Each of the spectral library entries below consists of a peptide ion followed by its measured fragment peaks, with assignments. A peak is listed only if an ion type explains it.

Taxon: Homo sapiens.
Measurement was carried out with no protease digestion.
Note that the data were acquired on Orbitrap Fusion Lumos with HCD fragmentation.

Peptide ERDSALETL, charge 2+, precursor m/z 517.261
132.102 : 21 = y1
213.087 : 5 = internal-ET-H2O
215.139 : 9 = y2-H2O
231.098 : 3 = internal-ET
233.150 : 42 = y2
243.134 : 3 = internal-LE
286.152 : 1 = b2
336.669 : 2 = b6^2
344.181 : 6 = y3-H2O
442.710 : 2 = b8-H2O^2
451.714 : 3 = b8^2
488.211 : 2 = b4
508.257 : 12 = prec-H2O^2
531.251 : 4 = a5
541.236 : 3 = b5-H2O
559.247 : 25 = b5
644.337 : 17 = a6
654.320 : 4 = b6-H2O
672.332 : 59 = b6
773.379 : 23 = a7
783.363 : 7 = b7-H2O
801.374 : 100 = b7
874.427 : 7 = a8
884.412 : 14 = b8-H2O
902.422 : 23 = b8
Confidence: almost certain, 99%

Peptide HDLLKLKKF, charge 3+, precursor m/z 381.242
110.071 : 78 = H immonium
120.081 : 100 = F immonium
166.086 : 27 = y1
201.123 : 16 = internal-DL-CO
229.118 : 10 = internal-DL
235.083 : 6 = b2-H2O
242.186 : 26 = internal-LK
253.093 : 95 = b2
257.197 : 15 = internal-KK
268.184 : 6 = y4^2
277.155 : 9 = y2-NH3
294.181 : 40 = y2
323.717 : 4 = y5-NH3^2
338.182 : 4 = a3
342.203 : 4 = internal-DLL
348.167 : 66 = b3-H2O
351.719 : 6 = b6-H2O^2
360.724 : 5 = b6^2
366.177 : 85 = b3
370.281 : 14 = internal-KLK
375.567 : 4 = prec-NH3^3
422.276 : 24 = y3
424.772 : 9 = b7^2
451.267 : 14 = a4
468.355 : 4 = internal-LLKL
479.262 : 32 = b4
483.366 : 3 = internal-LKLK
488.818 : 7 = b8^2
498.376 : 6 = internal-KLKK
502.829 : 4 = y8^2
535.360 : 17 = y4
607.356 : 10 = b5
663.456 : 11 = y5
702.431 : 10 = b6-H2O
720.439 : 7 = b6
776.541 : 4 = y6
Confidence: almost certain, 99%

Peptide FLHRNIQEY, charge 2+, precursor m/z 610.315
110.071 : 43 = H immonium
120.081 : 72 = F immonium
136.076 : 52 = Y immonium
182.081 : 40 = y1
233.165 : 58 = a2
258.108 : 15 = internal-QE
293.113 : 45 = y2-H2O
334.685 : 18 = b5^2
391.228 : 21 = b6^2
455.257 : 61 = b7^2
471.727 : 18 = y7-NH3^2
480.239 : 45 = y7^2
511.263 : 16 = b8-NH3^2
519.779 : 49 = b8^2
536.781 : 22 = y8^2
668.362 : 23 = b5
753.453 : 26 = a6
781.450 : 43 = b6
805.381 : 15 = y6-NH3
822.407 : 46 = y6
909.510 : 60 = b7
942.444 : 19 = y7-NH3
959.470 : 100 = y7
1038.544 : 19 = b8
Confidence: almost certain, 99%

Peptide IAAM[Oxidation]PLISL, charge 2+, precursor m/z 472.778
132.102 : 50 = y1
157.133 : 6 = a2
185.128 : 12 = b2
201.123 : 20 = y2-H2O
219.134 : 100 = y2
256.165 : 17 = b3
290.117 : 10 = internal-AAM[Oxidation]
324.228 : 15 = internal-PLI
358.179 : 10 = internal-M[Oxidation]PL
403.201 : 37 = b4
411.259 : 7 = internal-PLIS
429.214 : 6 = internal-AM[Oxidation]PL
500.252 : 16 = b5
542.353 : 6 = y5
549.339 : 20 = b6-CH4SO
585.344 : 6 = a6
613.338 : 28 = b6
662.425 : 12 = b7-CH4SO
726.422 : 10 = b7
Confidence: highly likely, 85%
Next best: LAAPM[Oxidation]ILSL [less likely, 10%]

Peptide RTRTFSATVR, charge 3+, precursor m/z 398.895
112.087 : 14 = R-NH3 immonium
120.081 : 52 = F immonium
158.092 : 28 = y1-NH3
175.119 : 100 = y1
207.632 : 12 = b3^2
214.634 : 11 = y4-H2O^2
274.187 : 10 = y2
375.207 : 11 = b6^2
375.235 : 32 = y3
392.890 : 28 = prec-H2O^3
393.220 : 80 = prec-NH3^3
397.230 : 22 = b3-NH3
410.725 : 17 = b7^2
446.273 : 48 = y4
452.245 : 19 = b8-H2O^2
461.249 : 56 = b8^2
498.278 : 47 = b4-NH3
510.783 : 22 = b9^2
519.788 : 34 = y9^2
533.304 : 67 = y5
645.345 : 14 = b5-NH3
680.373 : 25 = y6
781.420 : 19 = y7
Confidence: almost certain, 99%